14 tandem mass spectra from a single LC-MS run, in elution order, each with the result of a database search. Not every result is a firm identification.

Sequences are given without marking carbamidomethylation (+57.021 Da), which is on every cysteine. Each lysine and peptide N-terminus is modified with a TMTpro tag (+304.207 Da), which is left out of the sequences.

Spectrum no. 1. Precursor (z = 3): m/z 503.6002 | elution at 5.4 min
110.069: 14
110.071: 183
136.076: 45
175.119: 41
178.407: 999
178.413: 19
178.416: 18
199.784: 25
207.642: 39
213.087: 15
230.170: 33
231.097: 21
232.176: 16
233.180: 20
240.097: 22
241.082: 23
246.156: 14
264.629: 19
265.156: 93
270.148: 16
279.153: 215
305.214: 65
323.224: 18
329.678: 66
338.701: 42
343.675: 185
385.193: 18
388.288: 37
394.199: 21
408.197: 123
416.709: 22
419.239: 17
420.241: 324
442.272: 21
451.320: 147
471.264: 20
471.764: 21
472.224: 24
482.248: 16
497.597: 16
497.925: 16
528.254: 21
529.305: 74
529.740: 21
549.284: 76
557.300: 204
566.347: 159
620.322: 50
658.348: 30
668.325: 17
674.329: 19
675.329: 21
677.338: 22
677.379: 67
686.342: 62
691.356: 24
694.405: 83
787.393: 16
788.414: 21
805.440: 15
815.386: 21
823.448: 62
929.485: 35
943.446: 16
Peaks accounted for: b1 at 420.241; b2++ at 279.153; b2 at 557.300; b3++ at 343.675; immonium H at 110.071; y2 at 566.347; y1 at 451.320; b4++ at 408.197; y3 at 694.405; a2 at 529.305; y3-NH3 at 677.379; intact tag at 305.214; b3 at 686.342; y4 at 823.448; y3-H2O++ at 338.701; a3 at 658.348; b5++ at 472.224; b4 at 815.386; b6++ at 529.740; p-H2O+++ at 497.597; b5 at 943.446; b2-H2O++ at 270.148; p-NH3+++ at 497.925; a4 at 787.393; y4-H2O at 805.440
Sequence: DHEEQDK
How sure: 99%
Protein's organism: Homo sapiens

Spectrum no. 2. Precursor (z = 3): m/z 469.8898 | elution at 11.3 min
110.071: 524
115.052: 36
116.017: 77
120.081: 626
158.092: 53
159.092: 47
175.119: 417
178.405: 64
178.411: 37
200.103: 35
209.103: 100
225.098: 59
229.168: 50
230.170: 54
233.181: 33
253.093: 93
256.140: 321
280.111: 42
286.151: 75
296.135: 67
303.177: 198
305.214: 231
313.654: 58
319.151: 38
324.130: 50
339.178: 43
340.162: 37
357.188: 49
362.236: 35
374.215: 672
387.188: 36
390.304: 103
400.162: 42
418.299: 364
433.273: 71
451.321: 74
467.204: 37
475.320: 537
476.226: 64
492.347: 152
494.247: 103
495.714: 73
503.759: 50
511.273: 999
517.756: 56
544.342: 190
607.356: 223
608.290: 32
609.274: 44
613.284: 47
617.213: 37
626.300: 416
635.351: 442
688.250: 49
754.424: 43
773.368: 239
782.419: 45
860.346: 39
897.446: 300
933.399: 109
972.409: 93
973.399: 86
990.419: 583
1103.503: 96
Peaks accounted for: immonium H at 110.071; b3 at 635.351; y1 at 175.119; intact tag at 305.214; a3 at 607.356; y3 at 476.226; y1-NH3 at 158.092; immonium W at 159.092; y4 at 613.284; y6 at 860.346; b1 at 362.236
Sequence: GWSCHWDR
How sure: 99%
Protein's organism: Homo sapiens
Likely interfering peptide: LGCFDHAQR (3+, m/z 469.91): y2 at 303.177; y3 at 374.215; b2 at 475.320; y4 at 511.273; y5 at 626.300; y6 at 773.368; b4 at 782.419; b5 at 897.446; y7 at 933.399; y8 at 990.419

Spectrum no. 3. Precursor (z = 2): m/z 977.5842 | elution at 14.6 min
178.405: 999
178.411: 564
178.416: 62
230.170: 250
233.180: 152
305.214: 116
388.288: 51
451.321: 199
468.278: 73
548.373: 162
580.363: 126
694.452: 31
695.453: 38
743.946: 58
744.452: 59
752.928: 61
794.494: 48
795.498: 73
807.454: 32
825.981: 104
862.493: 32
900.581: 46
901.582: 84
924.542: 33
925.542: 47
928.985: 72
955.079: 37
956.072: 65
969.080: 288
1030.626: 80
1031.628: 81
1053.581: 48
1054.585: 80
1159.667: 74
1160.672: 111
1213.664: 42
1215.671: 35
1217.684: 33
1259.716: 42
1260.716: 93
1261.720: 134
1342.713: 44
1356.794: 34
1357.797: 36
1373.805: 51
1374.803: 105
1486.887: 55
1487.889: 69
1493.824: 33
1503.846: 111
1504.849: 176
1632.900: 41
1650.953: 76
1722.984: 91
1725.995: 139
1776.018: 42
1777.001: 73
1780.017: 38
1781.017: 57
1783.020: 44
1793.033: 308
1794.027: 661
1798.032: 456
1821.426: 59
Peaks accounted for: p-NH3++ at 969.080; y1 at 451.321; b7 isotope at 1504.849; b5 at 1261.720; y2 at 580.363; intact tag at 305.214; b7 at 1503.846; b4 at 1160.672; b6 at 1374.803; b3 at 1031.628; y6 at 1054.585; y4 at 794.494; b2 at 900.581; b6-H2O isotope at 1357.797; b6-H2O at 1356.794
Sequence: KYMETIEK
How sure: 50%
Other possibilities: YKMETIEK (45%)
These differ by one swap of neighbours.

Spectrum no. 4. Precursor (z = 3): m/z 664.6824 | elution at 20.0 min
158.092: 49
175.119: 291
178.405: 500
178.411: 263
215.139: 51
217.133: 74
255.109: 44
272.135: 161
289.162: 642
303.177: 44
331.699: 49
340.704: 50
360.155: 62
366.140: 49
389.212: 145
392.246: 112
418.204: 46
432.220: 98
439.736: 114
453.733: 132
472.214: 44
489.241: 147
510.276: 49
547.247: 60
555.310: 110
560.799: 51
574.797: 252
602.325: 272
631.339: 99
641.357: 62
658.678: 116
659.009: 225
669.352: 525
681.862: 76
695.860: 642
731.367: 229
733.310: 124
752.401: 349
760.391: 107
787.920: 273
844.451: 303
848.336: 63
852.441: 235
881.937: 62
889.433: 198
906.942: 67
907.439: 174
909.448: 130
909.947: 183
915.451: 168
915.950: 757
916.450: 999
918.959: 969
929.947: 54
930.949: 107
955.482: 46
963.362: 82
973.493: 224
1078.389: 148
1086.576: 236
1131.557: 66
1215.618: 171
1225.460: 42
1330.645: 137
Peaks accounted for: y2 at 289.162; b9++ at 695.860; b10++ at 752.401; y7 at 844.451; y1 at 175.119; b11++ at 787.920; y5 at 602.325; b7++ at 574.797; y9 at 1086.576; b12++ at 852.441; y6 at 731.367; p-NH3+++ at 659.009; y8 at 973.493; b5-NH3 at 889.433; y10 at 1215.618; y2-NH3 at 272.135; y4 at 489.241; b4++ at 389.212; y11 at 1330.645; b5++ at 453.733; p-H2O+++ at 658.678; b1 at 392.246; b4-NH3 at 760.391; b8++ at 631.339; b7-NH3 at 1131.557; y1-NH3 at 158.092; b6++ at 510.276; b3++ at 331.699; y8-H2O at 955.482; y3 at 418.204; y4-NH3 at 472.214
Sequence: SNRDELELELAENR
How sure: 99%
Protein's organism: Homo sapiens

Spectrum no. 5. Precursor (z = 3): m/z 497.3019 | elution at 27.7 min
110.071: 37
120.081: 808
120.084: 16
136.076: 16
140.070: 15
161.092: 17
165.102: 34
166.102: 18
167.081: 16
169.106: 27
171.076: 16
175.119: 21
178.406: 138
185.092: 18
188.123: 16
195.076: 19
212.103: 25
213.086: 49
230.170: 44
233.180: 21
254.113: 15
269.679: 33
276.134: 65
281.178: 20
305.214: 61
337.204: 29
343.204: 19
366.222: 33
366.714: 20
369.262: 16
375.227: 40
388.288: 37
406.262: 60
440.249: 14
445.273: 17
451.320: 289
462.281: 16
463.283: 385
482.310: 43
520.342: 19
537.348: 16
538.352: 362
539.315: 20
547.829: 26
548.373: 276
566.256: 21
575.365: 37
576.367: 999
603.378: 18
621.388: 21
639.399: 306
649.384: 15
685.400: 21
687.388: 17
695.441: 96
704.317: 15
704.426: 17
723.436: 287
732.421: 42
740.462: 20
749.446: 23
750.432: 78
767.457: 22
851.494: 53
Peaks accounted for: b3 at 576.367; immonium F at 120.081; b2 at 463.283; y2 at 538.352; y3 at 639.399; y1 at 451.320; b4 at 723.436; a3 at 548.373; a4 at 695.441; y4-NH3 at 750.432; internal FQ at 276.134; intact tag at 305.214; b1 at 406.262; b5 at 851.494; y4-H2O++ at 375.227; y2++ at 269.679; y4-H2O at 749.446; y4 at 767.457; y3-H2O at 621.388; y2-H2O at 520.342; b2-H2O at 445.273
Sequence: TGLFQTSK
How sure: 99%
Protein's organism: Homo sapiens

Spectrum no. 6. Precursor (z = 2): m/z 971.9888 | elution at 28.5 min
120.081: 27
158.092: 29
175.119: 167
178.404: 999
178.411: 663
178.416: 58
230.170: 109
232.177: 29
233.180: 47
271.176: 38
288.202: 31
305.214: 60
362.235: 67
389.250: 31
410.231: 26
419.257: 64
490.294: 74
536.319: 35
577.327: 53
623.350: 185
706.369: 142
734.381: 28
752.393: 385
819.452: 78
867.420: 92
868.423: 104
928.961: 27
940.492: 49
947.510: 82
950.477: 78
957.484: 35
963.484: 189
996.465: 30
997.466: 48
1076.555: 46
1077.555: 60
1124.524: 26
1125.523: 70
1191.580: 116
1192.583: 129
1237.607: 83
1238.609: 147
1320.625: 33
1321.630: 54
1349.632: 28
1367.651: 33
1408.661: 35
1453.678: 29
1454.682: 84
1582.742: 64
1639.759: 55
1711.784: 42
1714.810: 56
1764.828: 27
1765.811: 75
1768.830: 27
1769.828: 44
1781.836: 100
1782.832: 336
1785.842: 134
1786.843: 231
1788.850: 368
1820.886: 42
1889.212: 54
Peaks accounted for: y6 at 752.393; y5 at 623.350; y1 at 175.119; b5 at 706.369; b9 isotope at 1192.583; b9 at 1191.580; y7 at 867.420; y10 at 1237.607; b7 at 947.510; b6 at 819.452; b3 at 490.294; b1 at 362.235; b2 at 419.257; b8 isotope at 1077.555; intact tag at 305.214; b10 isotope at 1321.630; b4 at 577.327; b8 at 1076.555; y2-NH3 at 271.176; y4 at 536.319; b10 at 1320.625; y2 at 288.202; y3 at 389.250; y8 at 996.465; y1-NH3 at 158.092; y12 at 1453.678; y11-NH3 at 1349.632; y6-H2O at 734.381; immonium F at 120.081; y9 at 1124.524
Sequence: GGASELQEDESFTLR
How sure: 99%
Protein's organism: Homo sapiens

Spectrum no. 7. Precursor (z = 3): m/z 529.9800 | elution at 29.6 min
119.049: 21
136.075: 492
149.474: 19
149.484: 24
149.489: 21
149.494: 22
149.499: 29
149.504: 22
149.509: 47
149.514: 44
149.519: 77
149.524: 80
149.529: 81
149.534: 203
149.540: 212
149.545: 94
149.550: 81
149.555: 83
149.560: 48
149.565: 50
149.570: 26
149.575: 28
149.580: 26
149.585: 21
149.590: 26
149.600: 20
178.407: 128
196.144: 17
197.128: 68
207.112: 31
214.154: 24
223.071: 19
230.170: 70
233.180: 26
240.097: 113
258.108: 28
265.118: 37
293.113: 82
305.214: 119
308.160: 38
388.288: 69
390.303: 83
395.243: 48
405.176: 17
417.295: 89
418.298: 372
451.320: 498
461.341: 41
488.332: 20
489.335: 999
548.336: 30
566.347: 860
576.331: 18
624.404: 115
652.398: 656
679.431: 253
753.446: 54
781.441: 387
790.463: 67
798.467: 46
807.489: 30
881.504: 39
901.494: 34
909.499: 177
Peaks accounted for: b2 at 489.335; y2 at 566.347; b3 at 652.398; y1 at 451.320; immonium Y at 136.075; b4 at 781.441; b1 at 418.298; y3 at 679.431; b5 at 909.499; intact tag at 305.214; a3 at 624.404; internal EQ-H2O at 240.097; a1 at 390.303; internal YE at 293.113; y4-NH3 at 790.463; a4 at 753.446; y4-H2O++ at 395.243; a2 at 461.341; a5 at 881.504; internal YE-CO at 265.118; y2-H2O at 548.336; y4 at 807.489; internal EQ at 258.108
Sequence: LAYEQLDK
How sure: 99%
Protein's organism: Homo sapiens

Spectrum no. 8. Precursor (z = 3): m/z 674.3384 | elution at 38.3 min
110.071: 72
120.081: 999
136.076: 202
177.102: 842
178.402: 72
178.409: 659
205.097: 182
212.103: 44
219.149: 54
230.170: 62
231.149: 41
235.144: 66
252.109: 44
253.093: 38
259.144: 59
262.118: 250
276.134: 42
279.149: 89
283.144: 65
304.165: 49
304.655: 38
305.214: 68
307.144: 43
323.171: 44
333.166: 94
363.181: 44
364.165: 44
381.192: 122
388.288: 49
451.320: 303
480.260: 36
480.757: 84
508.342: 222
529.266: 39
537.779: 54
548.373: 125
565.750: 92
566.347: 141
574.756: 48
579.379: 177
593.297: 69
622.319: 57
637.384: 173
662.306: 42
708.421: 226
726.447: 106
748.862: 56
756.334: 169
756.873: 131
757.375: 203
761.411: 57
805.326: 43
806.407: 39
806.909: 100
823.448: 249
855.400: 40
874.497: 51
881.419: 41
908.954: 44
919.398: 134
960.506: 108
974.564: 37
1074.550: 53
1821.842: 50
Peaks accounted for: immonium F at 120.081; y1 at 451.320; y2 at 508.342; immonium Y at 136.076; y3 at 579.379; b4 at 756.334; b5 at 919.398; y4 at 726.447; intact tag at 305.214; internal FAG at 276.134; b5-CH4SO at 855.400; y6 at 974.564
Sequence: SM[+15.9949]CGYQTFFAGK
How sure: 90%
Protein's organism: Homo sapiens

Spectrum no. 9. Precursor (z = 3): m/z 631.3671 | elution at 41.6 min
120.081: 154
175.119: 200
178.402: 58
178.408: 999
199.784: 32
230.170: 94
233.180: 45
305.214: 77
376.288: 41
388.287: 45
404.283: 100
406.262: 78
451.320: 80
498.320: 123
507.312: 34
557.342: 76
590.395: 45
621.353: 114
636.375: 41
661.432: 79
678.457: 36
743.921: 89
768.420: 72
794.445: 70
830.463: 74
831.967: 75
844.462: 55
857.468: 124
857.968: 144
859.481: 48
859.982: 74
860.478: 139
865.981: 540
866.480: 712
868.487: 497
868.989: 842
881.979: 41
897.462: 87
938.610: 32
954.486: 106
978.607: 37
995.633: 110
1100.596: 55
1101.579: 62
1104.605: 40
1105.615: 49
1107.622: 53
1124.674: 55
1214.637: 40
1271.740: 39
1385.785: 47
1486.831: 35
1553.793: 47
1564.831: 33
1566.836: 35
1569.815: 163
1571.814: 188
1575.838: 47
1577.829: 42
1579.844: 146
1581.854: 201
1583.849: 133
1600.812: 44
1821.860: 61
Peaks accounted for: y1 at 175.119; immonium F at 120.081; y6++ at 498.320; b3 at 621.353; y6 at 995.633; b6 at 954.486; y10++ at 743.921; b5 at 897.462; y3-NH3 at 661.432; b1 at 406.262; intact tag at 305.214; b4 at 768.420; y7 at 1124.674; y9 at 1385.785; y2-NH3 at 590.395; y8++ at 636.375; b8 at 1214.637; y8 at 1271.740; y6-NH3 at 978.607; y3 at 678.457; y10 at 1486.831; b2 at 507.312; y5 at 938.610
Sequence: TTNFEGFLAKR
How sure: 99%
Protein's organism: Homo sapiens

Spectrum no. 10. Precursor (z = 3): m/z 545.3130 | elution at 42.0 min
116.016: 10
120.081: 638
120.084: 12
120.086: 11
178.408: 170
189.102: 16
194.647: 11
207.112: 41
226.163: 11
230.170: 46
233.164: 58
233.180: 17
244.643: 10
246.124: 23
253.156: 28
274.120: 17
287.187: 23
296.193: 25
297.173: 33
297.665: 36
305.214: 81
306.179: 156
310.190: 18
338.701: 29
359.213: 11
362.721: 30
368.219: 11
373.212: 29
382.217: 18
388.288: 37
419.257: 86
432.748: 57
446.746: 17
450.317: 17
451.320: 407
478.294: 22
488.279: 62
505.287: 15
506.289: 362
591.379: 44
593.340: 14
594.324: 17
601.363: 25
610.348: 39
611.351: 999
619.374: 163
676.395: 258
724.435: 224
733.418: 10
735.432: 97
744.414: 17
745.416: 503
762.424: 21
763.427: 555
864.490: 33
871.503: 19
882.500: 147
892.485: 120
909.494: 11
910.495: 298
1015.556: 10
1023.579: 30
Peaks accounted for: y2 at 611.351; immonium F at 120.081; b5 at 763.427; b5-H2O at 745.416; y1 at 451.320; b2 at 506.289; b6 at 910.495; b4 at 676.395; y3 at 724.435; b3 at 619.374; y2++ at 306.179; a6 at 882.500; b6-H2O at 892.485; a5 at 735.432; b1 at 419.257; intact tag at 305.214; b2-H2O at 488.279; a3 at 591.379; y2-NH3++ at 297.665; b7 at 1023.579; y3++ at 362.721; b3-H2O at 601.363; a2 at 478.294; y4 at 871.503; y2-NH3 at 594.324; internal IC at 274.120; y2-H2O at 593.340; y1++ at 226.163; y6 at 1015.556
Sequence: NSLGSFICK
How sure: 99%
Protein's organism: Homo sapiens

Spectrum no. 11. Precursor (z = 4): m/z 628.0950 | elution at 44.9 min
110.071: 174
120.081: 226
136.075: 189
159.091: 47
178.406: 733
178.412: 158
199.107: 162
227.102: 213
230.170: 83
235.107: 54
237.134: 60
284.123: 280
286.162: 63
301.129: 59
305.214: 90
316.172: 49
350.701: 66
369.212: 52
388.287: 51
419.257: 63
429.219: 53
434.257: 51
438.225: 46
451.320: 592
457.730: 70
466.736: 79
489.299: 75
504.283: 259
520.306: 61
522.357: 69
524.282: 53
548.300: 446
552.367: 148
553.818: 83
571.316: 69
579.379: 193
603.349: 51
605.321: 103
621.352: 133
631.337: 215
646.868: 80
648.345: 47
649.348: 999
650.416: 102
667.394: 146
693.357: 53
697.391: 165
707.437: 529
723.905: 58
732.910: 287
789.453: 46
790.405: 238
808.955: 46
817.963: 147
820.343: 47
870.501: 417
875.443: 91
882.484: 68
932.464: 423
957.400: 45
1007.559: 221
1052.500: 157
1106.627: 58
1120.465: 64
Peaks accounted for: b4 at 649.348; y1 at 451.320; y5 at 707.437; b3 at 548.300; b7 at 932.464; y6 at 870.501; y12++ at 732.910; internal PEG at 284.123; y7++ at 504.283; y7 at 1007.559; b4-H2O at 631.337; internal PE at 227.102; y3 at 579.379; immonium Y at 136.075; immonium H at 110.071; y11++ at 697.391; internal TP at 199.107; y14++ at 817.963; a4 at 621.352; y4 at 650.416; b6 at 875.443; intact tag at 305.214; y8++ at 553.818; y10++ at 646.868; y2 at 522.357; y15++ at 882.484; b2 at 419.257; a3 at 520.306; internal VH at 237.134; internal HY at 301.129; y8 at 1106.627; y12-H2O++ at 723.905; y9++ at 603.349; y13++ at 789.453; y14-H2O++ at 808.955
Sequence: GGETPEGLATSVVHYGAGAK
How sure: 99%
Protein's organism: Homo sapiens

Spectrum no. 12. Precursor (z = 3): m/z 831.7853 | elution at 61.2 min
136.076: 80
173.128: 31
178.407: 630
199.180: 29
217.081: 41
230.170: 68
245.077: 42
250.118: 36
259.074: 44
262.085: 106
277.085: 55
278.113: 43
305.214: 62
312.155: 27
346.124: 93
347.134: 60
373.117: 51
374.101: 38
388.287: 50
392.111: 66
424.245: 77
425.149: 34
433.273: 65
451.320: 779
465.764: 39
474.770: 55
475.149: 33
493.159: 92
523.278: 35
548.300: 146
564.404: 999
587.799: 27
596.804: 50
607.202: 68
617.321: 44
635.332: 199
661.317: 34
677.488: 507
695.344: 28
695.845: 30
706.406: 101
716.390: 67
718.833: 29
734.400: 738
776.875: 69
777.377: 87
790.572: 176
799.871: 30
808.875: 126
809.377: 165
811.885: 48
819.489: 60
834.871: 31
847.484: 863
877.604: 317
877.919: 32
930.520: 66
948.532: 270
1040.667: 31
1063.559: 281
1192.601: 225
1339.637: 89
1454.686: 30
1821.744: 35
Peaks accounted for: y2 at 564.404; b5 at 847.484; y1 at 451.320; b4 at 734.400; y3 at 677.488; y5 at 877.604; b7 at 1063.559; b6 at 948.532; b8 at 1192.601; b3 at 635.332; y4 at 790.572; b2 at 548.300; internal M[+15.9949]N at 262.085; a4 at 706.406; internal TDE at 346.124; internal TDEM[+15.9949] at 493.159; b9 at 1339.637; immonium Y at 136.076; b4-H2O at 716.390; b6-H2O at 930.520; internal DEM[+15.9949] at 392.111; b1 at 433.273; intact tag at 305.214; a5 at 819.489; internal EM[+15.9949] at 277.085; b3-H2O at 617.321; internal EM[+15.9949]-H2O at 259.074; internal NY at 278.113; internal DE at 245.077; internal TD at 217.081; internal DEM[+15.9949]-H2O at 374.101; internal NY-CO at 250.118; internal M[+15.9949]NY at 425.149; y6 at 1040.667
Sequence: QDSVITDEM[+15.9949]NYSLILK
How sure: 99%
Protein's organism: Homo sapiens

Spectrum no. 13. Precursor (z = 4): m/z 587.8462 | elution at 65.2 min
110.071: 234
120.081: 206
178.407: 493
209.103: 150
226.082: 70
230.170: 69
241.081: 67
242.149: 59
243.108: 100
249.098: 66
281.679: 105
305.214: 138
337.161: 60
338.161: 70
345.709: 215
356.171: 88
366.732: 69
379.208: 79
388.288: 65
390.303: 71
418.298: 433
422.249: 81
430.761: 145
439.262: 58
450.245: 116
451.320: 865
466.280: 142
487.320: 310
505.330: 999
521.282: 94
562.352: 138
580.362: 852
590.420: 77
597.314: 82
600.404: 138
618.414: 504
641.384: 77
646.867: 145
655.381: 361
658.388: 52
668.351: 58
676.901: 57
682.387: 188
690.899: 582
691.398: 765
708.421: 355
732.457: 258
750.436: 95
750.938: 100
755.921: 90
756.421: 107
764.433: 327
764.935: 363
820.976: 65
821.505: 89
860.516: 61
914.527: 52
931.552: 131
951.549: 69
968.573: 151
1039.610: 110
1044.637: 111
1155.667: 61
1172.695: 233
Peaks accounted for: b2 at 505.330; y1 at 451.320; y2 at 580.362; y3-NH3 at 691.398; b10++ at 690.899; b3 at 618.414; b1 at 418.298; b11++ isotope at 764.935; b9++ at 655.381; y3 at 708.421; b11++ at 764.433; b2-H2O at 487.320; b4 at 732.457; immonium H at 110.071; b8 at 1172.695; y3-H2O++ at 345.709; immonium F at 120.081; b10-NH3++ at 682.387; y5 at 968.573; internal HA at 209.103; b9-NH3++ at 646.867; intact tag at 305.214; y2-H2O at 562.352; b3-H2O at 600.404; b6 at 931.552; internal ALQH at 450.245; b7 at 1044.637; y6 at 1039.610; b11-NH3++ isotope at 756.421; y2-H2O++ at 281.679; internal NQ at 243.108; b11-NH3++ at 755.921; y4 at 821.505; internal HAF at 356.171; internal LQH at 379.208; a3 at 590.420; a1 at 390.303; y5-NH3 at 951.549; b12++ at 820.976; b5 at 860.516; b8-NH3 at 1155.667; internal QHA at 337.161; internal LQ at 242.149; b6-NH3 at 914.527
Sequence: ISINQALQHAFIQEK
How sure: 99%
Protein's organism: Homo sapiens

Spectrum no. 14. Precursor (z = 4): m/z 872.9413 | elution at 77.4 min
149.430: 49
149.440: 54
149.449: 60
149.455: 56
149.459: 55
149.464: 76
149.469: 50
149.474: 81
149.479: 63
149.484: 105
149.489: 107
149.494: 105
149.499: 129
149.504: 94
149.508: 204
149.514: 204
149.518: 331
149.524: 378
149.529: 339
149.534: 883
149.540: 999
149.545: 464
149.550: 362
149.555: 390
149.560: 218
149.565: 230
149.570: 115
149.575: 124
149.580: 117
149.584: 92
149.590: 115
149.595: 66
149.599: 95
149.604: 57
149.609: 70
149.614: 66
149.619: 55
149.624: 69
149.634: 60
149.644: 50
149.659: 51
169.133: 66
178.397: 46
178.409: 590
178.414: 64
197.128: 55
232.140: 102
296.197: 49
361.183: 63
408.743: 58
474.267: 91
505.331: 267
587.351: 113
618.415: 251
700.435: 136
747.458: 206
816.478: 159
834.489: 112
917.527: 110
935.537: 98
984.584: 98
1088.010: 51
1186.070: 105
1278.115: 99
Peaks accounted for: b2 at 505.331; b3 at 618.415; b4 at 747.458; b5-H2O at 816.478; y6 at 700.435; y5 at 587.351; b5 at 834.489; b6-H2O at 917.527; y2 at 232.140; b6 at 935.537; y9 at 984.584; y4 at 474.267; y3 at 361.183
Sequence: SLLESTPSPVVFCHNDCQEGNILLLEGR
How sure: 90%
Protein's organism: Homo sapiens

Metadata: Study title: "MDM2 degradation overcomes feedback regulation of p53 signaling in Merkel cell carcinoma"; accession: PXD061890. Species: Homo sapiens. For digestion, trypsin was used. The measurements used Orbitrap Fusion Lumos as the mass spectrometer and HCD for fragmentation.